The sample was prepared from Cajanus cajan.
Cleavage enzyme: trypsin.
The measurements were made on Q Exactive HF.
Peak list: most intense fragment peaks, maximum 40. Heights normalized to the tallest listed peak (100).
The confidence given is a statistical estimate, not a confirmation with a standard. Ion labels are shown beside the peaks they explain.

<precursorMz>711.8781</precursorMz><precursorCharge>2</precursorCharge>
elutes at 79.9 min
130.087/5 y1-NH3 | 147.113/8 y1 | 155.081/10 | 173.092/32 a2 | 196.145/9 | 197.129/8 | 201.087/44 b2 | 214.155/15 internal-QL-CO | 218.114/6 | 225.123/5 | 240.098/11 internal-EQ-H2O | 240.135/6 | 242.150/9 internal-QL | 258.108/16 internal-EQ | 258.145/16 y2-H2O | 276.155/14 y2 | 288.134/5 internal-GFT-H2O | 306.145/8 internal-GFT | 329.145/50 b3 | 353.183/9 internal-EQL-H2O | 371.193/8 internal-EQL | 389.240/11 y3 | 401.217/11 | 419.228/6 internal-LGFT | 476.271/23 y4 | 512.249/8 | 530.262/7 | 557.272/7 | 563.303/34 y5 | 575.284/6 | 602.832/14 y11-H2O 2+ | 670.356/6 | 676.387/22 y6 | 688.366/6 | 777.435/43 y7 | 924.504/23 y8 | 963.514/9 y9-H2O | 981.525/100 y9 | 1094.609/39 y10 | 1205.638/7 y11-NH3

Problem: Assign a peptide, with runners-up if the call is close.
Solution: AEQLGFTLSSIEK, 99%

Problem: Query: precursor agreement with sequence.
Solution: Theoretical m/z = 711.8774, thus error = +1.0 ppm.

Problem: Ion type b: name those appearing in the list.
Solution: b2 and b3.

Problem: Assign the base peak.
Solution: You are looking at y9 at m/z 981.525, which corresponds to the last 9 residues (GFTLSSIEK), charge 1+.

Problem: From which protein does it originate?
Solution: Uncharacterized protein (KK1_027525, A0A151S7G5), residues 101 to 113.